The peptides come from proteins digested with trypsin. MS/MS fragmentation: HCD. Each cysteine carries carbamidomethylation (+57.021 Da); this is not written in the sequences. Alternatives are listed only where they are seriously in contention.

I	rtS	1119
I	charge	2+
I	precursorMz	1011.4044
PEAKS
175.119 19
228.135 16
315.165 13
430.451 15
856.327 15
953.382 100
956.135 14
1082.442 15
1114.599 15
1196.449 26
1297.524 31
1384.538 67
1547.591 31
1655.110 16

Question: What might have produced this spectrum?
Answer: INSCYSTNEPNEYCDR
Confidence: high, 99%
Next best: none found

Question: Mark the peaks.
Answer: 953.38 (y7) | 1384.54 (y11) | 1297.52 (y10) | 1547.59 (y12) | 1196.45 (y9) | 175.12 (y1) | 228.14 (b2) | 856.33 (y6) | 1082.44 (y8) | 315.17 (b3)

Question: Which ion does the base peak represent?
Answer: The peak at m/z 953.382 comes from y7, that is, the last 7 residues (PNEYCDR), charge 1+.

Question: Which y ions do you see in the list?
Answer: y1, y6, y7, y8, y9, y10, y11 and y12.

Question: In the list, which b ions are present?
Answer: b2 and b3.